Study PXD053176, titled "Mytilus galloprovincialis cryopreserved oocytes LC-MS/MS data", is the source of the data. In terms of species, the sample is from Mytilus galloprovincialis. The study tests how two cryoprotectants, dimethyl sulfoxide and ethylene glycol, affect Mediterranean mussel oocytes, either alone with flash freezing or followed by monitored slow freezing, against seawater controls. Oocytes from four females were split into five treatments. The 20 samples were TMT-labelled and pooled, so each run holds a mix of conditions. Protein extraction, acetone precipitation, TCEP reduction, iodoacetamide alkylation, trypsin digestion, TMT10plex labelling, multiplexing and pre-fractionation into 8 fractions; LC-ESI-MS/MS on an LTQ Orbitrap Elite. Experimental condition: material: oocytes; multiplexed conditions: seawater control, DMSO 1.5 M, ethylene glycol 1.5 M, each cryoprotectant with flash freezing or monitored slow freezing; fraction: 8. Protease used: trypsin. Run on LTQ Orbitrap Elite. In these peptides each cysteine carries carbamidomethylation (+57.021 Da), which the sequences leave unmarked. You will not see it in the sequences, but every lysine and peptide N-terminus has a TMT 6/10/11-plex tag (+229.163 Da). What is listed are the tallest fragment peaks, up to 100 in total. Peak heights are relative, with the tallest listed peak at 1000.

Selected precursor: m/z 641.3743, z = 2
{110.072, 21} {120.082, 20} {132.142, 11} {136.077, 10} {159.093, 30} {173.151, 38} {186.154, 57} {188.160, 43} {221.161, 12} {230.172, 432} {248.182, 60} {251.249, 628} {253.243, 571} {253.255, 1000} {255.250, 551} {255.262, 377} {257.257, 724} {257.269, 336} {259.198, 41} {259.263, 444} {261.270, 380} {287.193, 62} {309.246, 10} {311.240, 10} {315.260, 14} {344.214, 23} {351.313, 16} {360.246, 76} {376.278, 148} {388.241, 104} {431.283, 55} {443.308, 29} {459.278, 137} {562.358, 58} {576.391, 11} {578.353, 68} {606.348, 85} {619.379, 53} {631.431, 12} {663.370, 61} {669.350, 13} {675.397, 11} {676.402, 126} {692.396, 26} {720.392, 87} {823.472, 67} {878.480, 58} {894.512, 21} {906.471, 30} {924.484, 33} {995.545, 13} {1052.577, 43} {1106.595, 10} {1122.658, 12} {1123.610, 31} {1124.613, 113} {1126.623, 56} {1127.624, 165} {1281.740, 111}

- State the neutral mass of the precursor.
  Neutral mass: 1280.734 Da; formula: (m/z − 1.00728) × 2.

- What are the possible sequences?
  {"GTAFGGWK": 0.99}

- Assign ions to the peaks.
  120.082 immonium F
159.093 immonium W
230.172 tag ion
259.198 a1
287.193 b1
360.246 a2
376.278 y1
388.241 b2
431.283 a3
459.278 b3
562.358 y2
578.353 a4
606.348 b4
619.379 y3
663.370 b5
676.402 y4
692.396 a6
720.392 b6
823.472 y5
878.480 a7
894.512 y6
906.471 b7
1281.740 p

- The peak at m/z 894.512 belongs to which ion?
  mz=894.512; ion=y6; description=the last 6 residues (AFGGWK), charge 1+